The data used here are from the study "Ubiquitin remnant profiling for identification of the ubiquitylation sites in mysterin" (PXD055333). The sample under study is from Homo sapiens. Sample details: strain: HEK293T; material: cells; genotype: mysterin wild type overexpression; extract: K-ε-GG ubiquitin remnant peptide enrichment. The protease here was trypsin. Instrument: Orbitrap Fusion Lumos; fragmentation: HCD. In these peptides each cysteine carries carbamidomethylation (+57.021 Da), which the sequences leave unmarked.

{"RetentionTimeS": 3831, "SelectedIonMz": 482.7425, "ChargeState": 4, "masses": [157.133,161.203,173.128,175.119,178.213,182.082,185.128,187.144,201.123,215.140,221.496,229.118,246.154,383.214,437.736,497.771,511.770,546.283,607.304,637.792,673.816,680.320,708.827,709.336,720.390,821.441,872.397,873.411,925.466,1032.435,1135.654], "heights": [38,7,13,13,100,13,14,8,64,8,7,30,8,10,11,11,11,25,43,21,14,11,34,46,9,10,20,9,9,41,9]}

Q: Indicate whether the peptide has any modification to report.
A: Yes - a diglycine remnant of ubiquitin on K8.

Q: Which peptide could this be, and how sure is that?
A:
1. ALDLVAAK[GG]CYYYHAR (99%)

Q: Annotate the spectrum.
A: 201.123 -> internal LD-CO, 709.336 -> y5, 1032.435 -> y7, 157.133 -> a2, 708.827 -> y10²⁺, 229.118 -> internal LD, 546.283 -> y4, 637.792 -> y8²⁺, 872.397 -> y6, 185.128 -> b2, 175.119 -> y1, 383.214 -> y3, 246.154 -> y2

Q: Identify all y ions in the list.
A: y1, y2, y3, y4, y5, y6, y7, y8 and y10.